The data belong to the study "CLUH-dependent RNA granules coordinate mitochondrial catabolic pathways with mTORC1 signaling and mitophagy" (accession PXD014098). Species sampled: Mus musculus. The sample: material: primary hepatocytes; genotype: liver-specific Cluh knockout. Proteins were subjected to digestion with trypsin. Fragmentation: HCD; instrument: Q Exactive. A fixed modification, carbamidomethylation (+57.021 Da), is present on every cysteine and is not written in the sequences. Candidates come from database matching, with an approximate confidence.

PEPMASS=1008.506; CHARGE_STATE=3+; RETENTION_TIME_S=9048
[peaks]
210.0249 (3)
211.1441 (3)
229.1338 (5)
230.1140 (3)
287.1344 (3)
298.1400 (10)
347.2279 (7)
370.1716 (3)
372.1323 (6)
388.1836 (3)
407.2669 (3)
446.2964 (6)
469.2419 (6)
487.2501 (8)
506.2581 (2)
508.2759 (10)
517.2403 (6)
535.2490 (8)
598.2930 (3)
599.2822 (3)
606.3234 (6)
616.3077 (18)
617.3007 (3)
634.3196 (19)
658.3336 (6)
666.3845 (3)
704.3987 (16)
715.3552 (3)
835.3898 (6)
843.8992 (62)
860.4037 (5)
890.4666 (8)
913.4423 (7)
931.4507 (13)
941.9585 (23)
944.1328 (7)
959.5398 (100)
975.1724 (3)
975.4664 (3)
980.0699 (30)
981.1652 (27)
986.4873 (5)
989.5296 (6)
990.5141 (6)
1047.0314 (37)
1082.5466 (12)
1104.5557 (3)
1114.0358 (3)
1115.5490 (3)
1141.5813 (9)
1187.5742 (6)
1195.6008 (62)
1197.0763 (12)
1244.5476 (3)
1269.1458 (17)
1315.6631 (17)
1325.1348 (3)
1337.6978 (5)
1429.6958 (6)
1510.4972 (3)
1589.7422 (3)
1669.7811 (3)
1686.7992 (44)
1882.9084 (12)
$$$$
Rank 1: VTGTQFPEAPLPVPCNPNDVSHGYVTVK - 99%
Mods: only the fixed ones; Elemental formula: C135H207N35O42S; Monoisotopic mass: 3022.4859 Da; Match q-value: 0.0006; Source protein: Bifunctional epoxide hydrolase 2 (Ephx2, P34914); Protein positions: 216-243; Taxon: Mus musculus; Measured neutral mass: 3022.496 Da; Residues the ladder does not order: V1-Q5, P7-E8, P10-L11, P12-V13, P17-N18, S21-H22, G23-Y24, T26-K28
Peak assignments:
211.1441,int. PL
230.1140,int. TQ
287.1344,int. GTQ
298.1400,int. PEA
347.2279,y3
372.1323,int. PCN
388.1836,int. TGTQ
407.2669,int. PLPV
446.2964,y4
469.2419,b5-H2O
487.2501,b5
508.2759,int. PEAPL
606.3234,a6
616.3077,b6-H2O
617.3007,b6-NH3
634.3196,b6
658.3336,y12 2+
666.3845,y6
715.3552,y13 2+
835.3898,y15-NH3 2+
843.8992,y15 2+
860.4037,b8
890.4666,y8
913.4423,b9-H2O
931.4507,b9
941.9585,y17 2+
989.5296,y9
1047.0314,y19 2+
1082.5466,y20 2+
1104.5557,y10
1141.5813,b11
1195.6008,y22 2+
1269.1458,y23 2+
1315.6631,y12
1337.6978,b13
1429.6958,y13
1589.7422,y14
1669.7811,y15-NH3
1686.7992,y15
1882.9084,y17